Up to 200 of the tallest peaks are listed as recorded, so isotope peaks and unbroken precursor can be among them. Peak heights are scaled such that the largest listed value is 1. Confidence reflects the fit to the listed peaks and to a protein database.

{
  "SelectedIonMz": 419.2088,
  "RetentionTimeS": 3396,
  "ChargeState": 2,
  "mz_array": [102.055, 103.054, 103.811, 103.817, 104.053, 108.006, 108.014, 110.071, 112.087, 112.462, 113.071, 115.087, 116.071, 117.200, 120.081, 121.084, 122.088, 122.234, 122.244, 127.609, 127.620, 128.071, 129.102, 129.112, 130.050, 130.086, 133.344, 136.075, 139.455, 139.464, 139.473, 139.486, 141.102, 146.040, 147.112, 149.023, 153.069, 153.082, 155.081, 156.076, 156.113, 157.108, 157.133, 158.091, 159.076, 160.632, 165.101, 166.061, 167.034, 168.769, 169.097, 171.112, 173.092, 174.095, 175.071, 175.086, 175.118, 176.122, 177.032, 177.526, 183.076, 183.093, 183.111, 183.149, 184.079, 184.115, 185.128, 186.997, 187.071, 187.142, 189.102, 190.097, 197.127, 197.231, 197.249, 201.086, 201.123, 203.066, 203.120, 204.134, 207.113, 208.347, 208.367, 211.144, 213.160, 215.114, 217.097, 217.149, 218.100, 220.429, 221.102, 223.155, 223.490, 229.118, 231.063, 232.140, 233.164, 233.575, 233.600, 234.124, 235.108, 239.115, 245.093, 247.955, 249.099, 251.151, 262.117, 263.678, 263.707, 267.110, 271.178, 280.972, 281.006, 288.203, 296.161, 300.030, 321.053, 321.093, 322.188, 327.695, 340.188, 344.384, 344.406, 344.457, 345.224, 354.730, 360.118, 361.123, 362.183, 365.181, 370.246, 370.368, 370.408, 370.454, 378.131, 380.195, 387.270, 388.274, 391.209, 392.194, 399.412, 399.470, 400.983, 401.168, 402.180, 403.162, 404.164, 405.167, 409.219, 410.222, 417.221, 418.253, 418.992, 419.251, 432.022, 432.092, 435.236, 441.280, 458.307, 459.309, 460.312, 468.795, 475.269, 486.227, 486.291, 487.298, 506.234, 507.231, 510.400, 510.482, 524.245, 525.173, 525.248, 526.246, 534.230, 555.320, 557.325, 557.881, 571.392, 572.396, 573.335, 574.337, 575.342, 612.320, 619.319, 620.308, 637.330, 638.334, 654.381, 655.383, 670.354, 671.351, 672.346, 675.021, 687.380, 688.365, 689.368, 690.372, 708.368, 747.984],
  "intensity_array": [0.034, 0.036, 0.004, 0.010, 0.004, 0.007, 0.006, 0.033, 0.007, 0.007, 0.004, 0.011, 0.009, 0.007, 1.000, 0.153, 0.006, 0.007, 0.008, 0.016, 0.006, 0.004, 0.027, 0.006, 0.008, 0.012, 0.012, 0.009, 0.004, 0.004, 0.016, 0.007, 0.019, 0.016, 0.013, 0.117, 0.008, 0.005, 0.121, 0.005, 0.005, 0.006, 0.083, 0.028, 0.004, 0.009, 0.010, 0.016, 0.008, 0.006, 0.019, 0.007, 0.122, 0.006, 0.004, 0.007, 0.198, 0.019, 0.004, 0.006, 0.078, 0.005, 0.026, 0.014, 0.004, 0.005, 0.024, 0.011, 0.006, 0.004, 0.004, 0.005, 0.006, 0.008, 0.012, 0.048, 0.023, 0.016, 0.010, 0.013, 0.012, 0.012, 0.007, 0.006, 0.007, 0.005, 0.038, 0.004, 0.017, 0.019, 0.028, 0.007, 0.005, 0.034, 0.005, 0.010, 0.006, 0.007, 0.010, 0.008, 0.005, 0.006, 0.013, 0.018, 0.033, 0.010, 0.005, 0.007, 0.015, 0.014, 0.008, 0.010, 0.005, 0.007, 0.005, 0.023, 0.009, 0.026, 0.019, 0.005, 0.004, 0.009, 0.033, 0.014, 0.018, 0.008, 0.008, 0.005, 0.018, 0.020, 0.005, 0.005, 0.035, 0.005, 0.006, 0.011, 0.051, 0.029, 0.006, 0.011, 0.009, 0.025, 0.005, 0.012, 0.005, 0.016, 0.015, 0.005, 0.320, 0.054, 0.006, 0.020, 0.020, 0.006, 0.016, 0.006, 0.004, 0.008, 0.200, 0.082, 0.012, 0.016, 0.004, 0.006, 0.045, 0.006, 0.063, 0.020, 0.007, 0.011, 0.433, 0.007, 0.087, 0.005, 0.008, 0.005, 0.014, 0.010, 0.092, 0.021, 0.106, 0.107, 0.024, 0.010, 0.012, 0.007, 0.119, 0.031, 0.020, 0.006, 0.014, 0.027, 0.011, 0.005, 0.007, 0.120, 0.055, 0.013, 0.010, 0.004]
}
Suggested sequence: EALDSFR
Estimated confidence: very strong
Chemical formula: C36H56N10O13
Calculated monoisotopic mass: 836.4028 Da
Mass error: +0.3 ppm
Intensity explained: 53%
Bonds covered: 6 of 6
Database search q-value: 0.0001
Observed mass: 836.403 Da
Order taken from the database: none
Fragment assignments:
175.118	y1
322.188	y2
409.219	y3
524.245	y4
637.330	y5
708.368	y6
201.086	b2
157.108	y1-H2O
158.091	y1-NH3
391.209	y3-H2O
392.194	y3-NH3
506.234	y4-H2O
619.319	y5-H2O
620.308	y5-NH3
183.076	b2-H2O
296.161	b3-H2O
102.055	a1
173.092	a2
157.133	int AL-CO
175.071	int DS-CO
185.128	int AL
201.123	int LD-CO
203.066	int DS
207.113	int SF-CO
217.097	int SF-H2O
229.118	int LD
235.108	int SF
112.087	imm. R-NH3
120.081	imm. F
129.112	imm. R
121.084	imm. F iso1
122.088	imm. F iso2
174.095	a2 iso1
176.122	y1 iso1
410.222	y3 iso1
525.248	y4 iso1
638.334	y5 iso1
Probably co-isolated: FNDAVIR (2+, m/z 417.73): b2 262.117, y2 288.203, y3 387.270, y4 458.307, y5 573.335, y6 687.380

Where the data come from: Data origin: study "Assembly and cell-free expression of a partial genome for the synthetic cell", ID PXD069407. A multicistronic plasmid carrying several genes relevant to a synthetic cell, forming a partial minimal genome, was expressed in the recombinant PURE cell-free system. The sample: material: cell-free expression reaction (PURE system); time: 16 h at 37 °C; extract: tryptic digest. The digesting enzyme was trypsin. Source instrument: Q Exactive.